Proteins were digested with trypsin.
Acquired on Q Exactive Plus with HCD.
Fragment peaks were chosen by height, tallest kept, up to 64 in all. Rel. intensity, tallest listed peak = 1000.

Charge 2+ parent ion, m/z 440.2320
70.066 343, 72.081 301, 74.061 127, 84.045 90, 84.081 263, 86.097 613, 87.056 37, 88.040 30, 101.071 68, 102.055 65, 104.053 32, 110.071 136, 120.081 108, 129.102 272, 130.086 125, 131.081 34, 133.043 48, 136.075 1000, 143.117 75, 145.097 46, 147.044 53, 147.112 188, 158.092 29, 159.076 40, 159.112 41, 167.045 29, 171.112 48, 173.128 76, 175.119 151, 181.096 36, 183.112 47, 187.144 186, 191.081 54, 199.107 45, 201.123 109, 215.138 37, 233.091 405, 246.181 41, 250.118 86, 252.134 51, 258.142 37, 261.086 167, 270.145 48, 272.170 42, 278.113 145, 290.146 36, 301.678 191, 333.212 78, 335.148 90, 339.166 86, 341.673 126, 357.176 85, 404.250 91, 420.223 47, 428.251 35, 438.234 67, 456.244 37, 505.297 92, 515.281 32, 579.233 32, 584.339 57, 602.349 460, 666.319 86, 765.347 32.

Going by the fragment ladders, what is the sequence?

A neutral mass of 878.449 Da follows from the precursor at m/z 440.2320 with charge 2+.

Here is the y series, read from the C-terminus and starting from water plus a proton (19.018):
y1 147.112: +128.094 = K
y2 246.181: +99.069 = V
y3 333.212: +87.031 = S
y4 404.250: +71.038 = A
y5 505.297: +101.047 = T
y6 602.349: +97.052 = P
Delta (MH+ - last y): 277.11 = possibly N + Y (order not shown)

Combined: [gap 277.11]PTASVK. These steps give only the mass of each gap.

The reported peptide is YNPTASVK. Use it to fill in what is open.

277.11 Da is YN, whose residues add up to 277.106.
Its calculated mass is 878.450 Da, and the precursor gives 878.449.

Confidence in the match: secure
Peak assignments:
m/z 147.112: y1
m/z 246.181: y2
m/z 333.212: y3
m/z 404.250: y4
m/z 505.297: y5
m/z 602.349: y6
m/z 301.678: y6++
m/z 278.113: b2
m/z 129.102: y1-H2O
m/z 130.086: y1-NH3
m/z 584.339: y6-H2O
m/z 261.086: b2-NH3
m/z 250.118: a2
m/z 131.081: int(AS-CO)
m/z 159.076: int(AS)
m/z 171.112: int(PT-CO)
m/z 181.096: int(PT-H2O)
m/z 199.107: int(PT)
m/z 252.134: int(PTA-H2O)
m/z 258.142: int(ASV)
m/z 270.145: int(PTA)
m/z 357.176: int(PTAS)
m/z 456.244: int(PTASV)
m/z 70.066: P immonium
m/z 72.081: V immonium
m/z 74.061: T immonium
m/z 84.081: K-NH3 immonium
m/z 87.056: N immonium
m/z 136.075: Y immonium